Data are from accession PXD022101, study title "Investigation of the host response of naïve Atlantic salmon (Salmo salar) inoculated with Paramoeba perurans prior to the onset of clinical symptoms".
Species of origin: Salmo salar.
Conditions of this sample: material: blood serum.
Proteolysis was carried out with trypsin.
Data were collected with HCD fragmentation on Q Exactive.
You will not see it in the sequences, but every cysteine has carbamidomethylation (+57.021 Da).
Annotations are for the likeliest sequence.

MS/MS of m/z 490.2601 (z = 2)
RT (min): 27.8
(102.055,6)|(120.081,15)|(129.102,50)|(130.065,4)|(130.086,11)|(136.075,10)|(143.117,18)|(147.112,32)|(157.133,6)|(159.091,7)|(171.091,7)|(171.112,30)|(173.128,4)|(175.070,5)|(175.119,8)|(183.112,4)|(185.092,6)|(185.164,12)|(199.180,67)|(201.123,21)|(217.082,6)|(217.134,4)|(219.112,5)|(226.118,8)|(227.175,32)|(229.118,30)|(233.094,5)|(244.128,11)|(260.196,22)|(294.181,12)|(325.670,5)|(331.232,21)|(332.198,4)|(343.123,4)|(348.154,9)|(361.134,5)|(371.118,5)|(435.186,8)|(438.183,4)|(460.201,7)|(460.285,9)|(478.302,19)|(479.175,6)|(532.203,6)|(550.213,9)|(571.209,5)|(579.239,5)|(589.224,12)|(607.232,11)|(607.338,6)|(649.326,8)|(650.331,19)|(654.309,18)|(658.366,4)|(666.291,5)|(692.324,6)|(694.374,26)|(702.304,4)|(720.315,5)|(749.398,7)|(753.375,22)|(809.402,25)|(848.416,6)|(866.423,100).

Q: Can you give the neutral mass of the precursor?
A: 978.506 Da, calculated as (m/z − 1.00728) × 2.

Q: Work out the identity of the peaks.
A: 147.112 is y1 +K, 260.196 is y2 +I, 331.232 is y3 +A, 478.302 is y4 +F, 607.338 is y5 +E, 694.374 is y6 +S, 809.402 is y7 +D, 866.423 is y8 +G, 171.112 is b2 +IG, 720.315 is b7, 129.102 is y1-H2O, 130.086 is y1-NH3, 848.416 is y8-H2O, 702.304 is b7-H2O, 143.117 is a2, 692.324 is a7, 332.198 is internal-FAI, 348.154 is internal-EFA, 435.186 is internal-SEFA, 479.175 is internal-DSEF, 102.055 is imm. E, 120.081 is imm. F

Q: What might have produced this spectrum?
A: IGDSEFAIK
Reliability: 99%